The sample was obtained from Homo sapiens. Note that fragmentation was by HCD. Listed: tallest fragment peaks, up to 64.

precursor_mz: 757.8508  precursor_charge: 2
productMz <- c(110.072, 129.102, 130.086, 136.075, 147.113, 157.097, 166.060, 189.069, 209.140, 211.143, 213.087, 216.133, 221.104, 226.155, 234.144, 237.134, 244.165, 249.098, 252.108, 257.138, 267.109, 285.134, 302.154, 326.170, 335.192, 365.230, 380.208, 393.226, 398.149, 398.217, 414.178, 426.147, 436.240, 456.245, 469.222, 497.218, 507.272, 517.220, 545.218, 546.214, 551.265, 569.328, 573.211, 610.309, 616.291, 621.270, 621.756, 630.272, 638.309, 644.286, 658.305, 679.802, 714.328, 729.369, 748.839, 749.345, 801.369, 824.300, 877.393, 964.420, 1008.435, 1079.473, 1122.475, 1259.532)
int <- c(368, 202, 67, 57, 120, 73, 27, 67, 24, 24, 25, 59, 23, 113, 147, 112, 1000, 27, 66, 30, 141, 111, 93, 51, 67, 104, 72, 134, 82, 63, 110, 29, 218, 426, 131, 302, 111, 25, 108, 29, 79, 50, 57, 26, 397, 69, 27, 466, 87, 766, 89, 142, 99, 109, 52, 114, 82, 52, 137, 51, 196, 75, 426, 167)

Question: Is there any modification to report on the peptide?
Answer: Yes. To report: deamidation on N9.

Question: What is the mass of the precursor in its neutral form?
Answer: 1513.687 Da. Working: subtract the proton mass 1.00728 from the m/z, then multiply by 2.

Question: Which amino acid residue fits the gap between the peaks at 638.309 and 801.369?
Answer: Here the gap is 163.060, a match for tyrosine (Y) with its residue mass of 163.063.

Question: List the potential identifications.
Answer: GVVHNMYYN[+0.9840]TTSK (confidence 0.99)

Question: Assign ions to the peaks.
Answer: 110.07 -> H immonium, 129.10 -> a2, 130.09 -> y1-NH3, 136.08 -> Y immonium, 147.11 -> y1, 157.10 -> b2, 209.14 -> internal VH-CO, 216.13 -> y2-H2O, 234.14 -> y2, 237.13 -> internal VH, 252.11 -> internal HN, 335.19 -> y3, 365.23 -> a4, 393.23 -> b4, 436.24 -> y4, 507.27 -> b5, 546.21 -> internal HNMY, 551.27 -> y5, 610.31 -> a6, 621.76 -> y10-NH3++, 630.27 -> y10++, 638.31 -> b6, 679.80 -> y11++, 714.33 -> y6, 748.84 -> prec-H2O++, 749.35 -> prec-NH3++, 801.37 -> b7, 877.39 -> y7, 1008.44 -> y8, 1079.47 -> b9, 1122.48 -> y9, 1259.53 -> y10

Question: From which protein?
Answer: Ectonucleotide pyrophosphatase/phosphodiesterase family member 7 (ENPP7, Q6UWV6), residues 92 to 104.

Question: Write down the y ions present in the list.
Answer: y1, y2, y3, y4, y5, y6, y7, y8, y9, y10 and y11.

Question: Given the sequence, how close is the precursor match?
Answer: A theoretical m/z of 757.8508 puts the error at -0.1 ppm.